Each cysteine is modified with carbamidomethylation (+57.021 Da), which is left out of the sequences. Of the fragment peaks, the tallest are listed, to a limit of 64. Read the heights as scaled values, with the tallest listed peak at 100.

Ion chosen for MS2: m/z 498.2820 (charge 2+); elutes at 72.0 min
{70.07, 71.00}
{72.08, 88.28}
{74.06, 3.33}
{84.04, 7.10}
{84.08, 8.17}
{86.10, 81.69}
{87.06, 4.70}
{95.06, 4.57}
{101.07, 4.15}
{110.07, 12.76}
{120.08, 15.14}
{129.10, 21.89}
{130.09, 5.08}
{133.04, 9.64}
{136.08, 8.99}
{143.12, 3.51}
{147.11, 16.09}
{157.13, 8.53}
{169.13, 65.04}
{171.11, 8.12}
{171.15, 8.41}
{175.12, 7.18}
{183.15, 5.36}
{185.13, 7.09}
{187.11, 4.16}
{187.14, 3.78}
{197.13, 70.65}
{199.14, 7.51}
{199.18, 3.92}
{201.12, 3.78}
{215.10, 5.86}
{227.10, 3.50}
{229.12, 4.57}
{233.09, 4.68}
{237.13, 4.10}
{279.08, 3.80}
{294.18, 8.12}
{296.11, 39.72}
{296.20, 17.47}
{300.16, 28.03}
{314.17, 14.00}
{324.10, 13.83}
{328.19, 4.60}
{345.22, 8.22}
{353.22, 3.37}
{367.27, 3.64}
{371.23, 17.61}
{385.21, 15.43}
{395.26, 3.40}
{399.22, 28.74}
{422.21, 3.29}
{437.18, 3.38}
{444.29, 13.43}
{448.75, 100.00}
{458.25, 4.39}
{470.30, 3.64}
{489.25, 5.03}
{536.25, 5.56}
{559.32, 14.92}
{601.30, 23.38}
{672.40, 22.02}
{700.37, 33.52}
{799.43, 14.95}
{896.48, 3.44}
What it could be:
1. VPVVGSYFK, 99%
PTMs: none
Calculated mass: 994.5488 Da
Error: +0.7 ppm
Matched intensity: 57%
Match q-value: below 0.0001
Observed mass: 994.549 Da
Residues the ladder does not order: G5-Y7
Peak identities:
448.75	y8++
72.08	Imm-V
70.07	Imm-P
197.13	b2
169.13	a2
700.37	y6
601.30	y5
129.10	y1-H2O
296.20	b3
147.11	y1
120.08	Imm-F
799.43	y7
136.08	Imm-Y
171.15	internal VV-CO
84.08	Imm-K-NH3
294.18	y2
199.14	internal VV
130.09	y1-NH3
367.27	a4
896.48	y8
395.26	b4
353.22	internal PVVG
Likely co-fragmented peptide: CYLDVGLR [z=2] - y1 175.12, b2 324.10, y3 345.22, b3 437.18, y4 444.29, y5 559.32, y6 672.40

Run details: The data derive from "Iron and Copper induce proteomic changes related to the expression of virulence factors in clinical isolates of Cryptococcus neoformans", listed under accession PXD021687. Derived from Cryptococcus neoformans VNI. Experimental condition: strain: clinical isolate 2807 (VNI); material: cytoplasmic protein extract of yeast cells; medium: minimal medium. Proteins were subjected to digestion with trypsin. Instrument | Q Exactive HF.